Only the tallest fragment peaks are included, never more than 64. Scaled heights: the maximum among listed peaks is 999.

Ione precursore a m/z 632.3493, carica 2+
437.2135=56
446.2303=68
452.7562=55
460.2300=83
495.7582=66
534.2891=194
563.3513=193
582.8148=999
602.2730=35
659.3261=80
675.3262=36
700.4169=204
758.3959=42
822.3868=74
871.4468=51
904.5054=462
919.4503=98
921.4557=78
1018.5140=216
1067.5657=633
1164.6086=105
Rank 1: VPYGFHGLFVK, 0.99
Elemental formula: C64H90N14O13
Calculated monoisotopic mass: 1262.6812 Da
Precursor error: +2.3 ppm
Intensity explained: 82%
Backbone bonds with an ion: 7 of 10
Precursor neutral mass: 1262.684 Da
Residues the ladder does not order: G4-F5, G7-L8, V10-K11
Ions assigned: 582.81 (y10++); 1067.57 (y9); 904.51 (y8); 1018.51 (b9); 700.42 (y6); 534.29 (y9++); 563.35 (y5); 1164.61 (y10); 452.76 (y8++); 871.45 (b8); 602.27 (internal PYGFH)

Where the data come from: The sample was prepared from Arabidopsis thaliana. Experimental condition: strain: Col-0; time: 2.5 weeks growth; medium: soil, 16 hour photoperiod. enzyme=trypsin. Which instrument? Q Exactive.